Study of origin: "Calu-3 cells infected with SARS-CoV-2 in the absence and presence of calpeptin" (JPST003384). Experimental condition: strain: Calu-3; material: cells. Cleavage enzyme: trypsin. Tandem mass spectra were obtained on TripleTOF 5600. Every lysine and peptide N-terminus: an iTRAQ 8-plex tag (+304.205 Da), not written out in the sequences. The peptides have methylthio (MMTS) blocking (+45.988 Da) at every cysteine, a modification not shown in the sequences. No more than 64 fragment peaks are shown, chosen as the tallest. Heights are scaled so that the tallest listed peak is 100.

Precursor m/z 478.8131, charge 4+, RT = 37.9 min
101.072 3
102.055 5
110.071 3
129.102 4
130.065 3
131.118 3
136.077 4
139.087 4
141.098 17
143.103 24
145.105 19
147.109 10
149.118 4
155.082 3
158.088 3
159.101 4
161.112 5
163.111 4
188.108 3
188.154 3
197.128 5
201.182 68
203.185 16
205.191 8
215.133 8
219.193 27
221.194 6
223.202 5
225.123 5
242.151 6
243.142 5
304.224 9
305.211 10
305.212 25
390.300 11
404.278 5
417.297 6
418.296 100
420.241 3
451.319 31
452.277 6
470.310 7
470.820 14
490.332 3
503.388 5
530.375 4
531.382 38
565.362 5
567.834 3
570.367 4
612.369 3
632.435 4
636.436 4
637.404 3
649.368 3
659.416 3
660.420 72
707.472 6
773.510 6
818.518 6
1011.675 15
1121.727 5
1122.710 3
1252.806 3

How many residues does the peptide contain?
Its length is 9 residues.

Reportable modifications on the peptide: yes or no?
None.

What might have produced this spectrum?
LIELQAGKK, high

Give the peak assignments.
b1	418.296
b3	660.420
b2	531.382
y1	451.319
intact tag	305.212
y4	1011.675
y3++	470.820
a1	390.300
b4	773.510
internal-LQ	242.151
imm(E)	102.055
a2	503.388
y5++	570.367
a3	632.435
y5-NH3	1122.710
y6	1252.806